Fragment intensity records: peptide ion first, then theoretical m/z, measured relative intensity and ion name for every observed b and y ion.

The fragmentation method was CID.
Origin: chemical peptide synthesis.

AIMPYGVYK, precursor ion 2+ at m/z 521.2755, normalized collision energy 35
185.128 : 0.210 <b2>
310.176 : 0.028 <y2>
315.168 : 0.002 <y5++>
316.169 : 0.189 <b3>
363.695 : 0.022 <y6++>
409.245 : 0.006 <y3>
429.215 : 0.969 <y7++>
466.266 : 0.010 <y4>
485.757 : 0.014 <y8++>
576.285 : 0.004 <b5>
629.329 : 0.020 <y5>
633.307 : 0.004 <b6>
726.382 : 1.000 <y6>
732.375 : 0.026 <b7>
857.423 : 0.836 <y7>
895.438 : 0.021 <b8>
970.507 : 0.001 <y8>

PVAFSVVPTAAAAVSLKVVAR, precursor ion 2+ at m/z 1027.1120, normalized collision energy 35
345.224 : 0.004 <y3>
415.234 : 0.030 <b4>
444.293 : 0.009 <y4>
502.266 : 0.016 <b5>
507.327 : 0.002 <y10++>
572.388 : 0.009 <y5>
578.364 : 0.003 <y12++>
601.334 : 0.063 <b6>
677.414 : 0.016 <y14++>
685.472 : 0.008 <y6>
700.403 : 0.096 <b7>
726.948 : 0.021 <y15++>
772.504 : 0.040 <y7>
776.483 : 0.008 <y16++>
797.456 : 0.013 <b8>
805.469 : 0.006 <b17++>
819.999 : 0.014 <y17++>
871.572 : 0.027 <y8>
893.533 : 0.039 <y18++>
898.503 : 0.010 <b9>
904.538 : 0.010 <b19++>
929.051 : 0.041 <y19++>
942.609 : 0.039 <y9>
969.540 : 0.021 <b10>
978.586 : 0.017 <y20++>
1013.647 : 0.039 <y10>
1040.578 : 0.004 <b11>
1084.684 : 0.064 <y11>
1111.615 : 0.008 <b12>
1155.721 : 0.025 <y12>
1182.652 : 0.009 <b13>
1256.769 : 0.021 <y13>
1281.720 : 0.008 <b14>
1353.821 : 1.000 <y14>
1368.752 : 0.003 <b15>
1452.890 : 0.209 <y15>
1481.836 : 0.005 <b16>
1551.958 : 0.040 <y16>
1609.931 : 0.006 <b17>
1638.990 : 0.037 <y17>
1709.000 : 0.007 <b18>
1786.058 : 0.009 <y18>
1808.068 : 0.007 <b19>
1857.096 : 0.002 <y19>
1879.105 : 0.009 <b20>

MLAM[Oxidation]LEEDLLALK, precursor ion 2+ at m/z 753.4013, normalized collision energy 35
245.132 : 0.093 <b2>
260.197 : 0.112 <y2>
316.169 : 0.169 <b3>
331.234 : 0.288 <y3>
336.718 : 0.001 <y6++>
401.239 : 0.004 <y7++>
444.318 : 0.176 <y4>
463.204 : 0.187 <b4>
522.303 : 0.005 <y9++>
557.402 : 0.149 <y5>
576.288 : 0.207 <b5>
595.820 : 0.134 <y10++>
631.339 : 0.569 <y11++>
672.429 : 0.210 <y6>
687.881 : 0.103 <y12++>
705.331 : 0.175 <b6>
801.472 : 0.496 <y7>
834.374 : 0.066 <b7>
930.514 : 1.000 <y8>
949.401 : 0.090 <b8>
1043.598 : 0.892 <y9>
1062.485 : 0.150 <b9>
1175.569 : 0.219 <b10>
1190.634 : 0.351 <y10>
1246.606 : 0.202 <b11>
1261.671 : 0.472 <y11>
1359.690 : 0.124 <b12>
1374.755 : 0.022 <y12>

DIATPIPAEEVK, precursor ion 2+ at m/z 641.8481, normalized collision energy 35
229.118 : 0.087 <b2>
246.181 : 0.005 <y2>
300.155 : 0.090 <b3>
375.224 : 0.006 <y3>
401.203 : 0.385 <b4>
441.750 : 0.070 <y8++>
492.274 : 0.108 <y9++>
498.256 : 0.006 <b5>
504.266 : 0.003 <y4>
527.793 : 0.085 <y10++>
575.304 : 0.007 <y5>
584.335 : 0.004 <y11++>
611.340 : 0.074 <b6>
672.356 : 0.132 <y6>
708.393 : 0.001 <b7>
779.430 : 0.002 <b8>
785.440 : 0.011 <y7>
882.493 : 1.000 <y8>
908.472 : 0.006 <b9>
983.541 : 0.114 <y9>
1037.515 : 0.009 <b10>
1054.578 : 0.123 <y10>
1136.583 : 0.019 <b11>

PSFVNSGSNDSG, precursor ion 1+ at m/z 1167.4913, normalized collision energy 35
392.141 : 0.003 <y4>
431.229 : 0.057 <b4>
479.173 : 0.004 <y5>
536.195 : 0.020 <y6>
545.272 : 0.112 <b5>
623.227 : 0.111 <y7>
632.304 : 0.136 <b6>
689.325 : 0.050 <b7>
737.270 : 0.341 <y8>
776.357 : 0.064 <b8>
836.338 : 0.081 <y9>
890.400 : 0.161 <b9>
983.406 : 0.167 <y10>
1005.427 : 1.000 <b10>
1070.438 : 0.008 <y11>
1092.459 : 0.221 <b11>

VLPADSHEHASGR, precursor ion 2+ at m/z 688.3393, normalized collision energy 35
213.160 : 0.005 <b2>
232.140 : 0.003 <y2>
310.213 : 0.001 <b3>
319.172 : 0.016 <y3>
390.210 : 0.019 <y4>
397.189 : 0.003 <y7++>
440.705 : 0.009 <y8++>
496.277 : 0.005 <b5>
498.218 : 0.015 <y9++>
527.268 : 0.037 <y5>
529.257 : 0.002 <b10++>
533.737 : 0.004 <y10++>
582.263 : 1.000 <y11++>
583.309 : 0.040 <b6>
601.283 : 0.002 <b12++>
638.805 : 0.037 <y12++>
656.311 : 0.062 <y6>
720.367 : 0.009 <b7>
793.370 : 0.024 <y7>
849.410 : 0.018 <b8>
880.402 : 0.052 <y8>
986.469 : 0.013 <b9>
995.429 : 0.017 <y9>
1057.506 : 0.011 <b10>
1066.466 : 0.009 <y10>
1144.538 : 0.003 <b11>
1163.519 : 0.066 <y11>
1201.560 : 0.002 <b12>
1276.603 : 0.001 <y12>

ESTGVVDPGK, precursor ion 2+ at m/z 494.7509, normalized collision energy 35
147.113 : 0.005 <y1>
204.134 : 0.007 <y2>
217.082 : 0.018 <b2>
258.145 : 0.006 <y5++>
301.187 : 0.425 <y3>
307.679 : 0.002 <y6++>
318.130 : 0.006 <b3>
375.151 : 0.011 <b4>
386.714 : 0.097 <y8++>
416.214 : 0.549 <y4>
430.230 : 0.010 <y9++>
474.219 : 0.076 <b5>
515.282 : 1.000 <y5>
573.288 : 0.036 <b6>
614.351 : 0.066 <y6>
671.372 : 0.090 <y7>
688.315 : 0.105 <b7>
772.420 : 0.069 <y8>
785.368 : 0.001 <b8>
842.389 : 0.002 <b9>
859.452 : 0.004 <y9>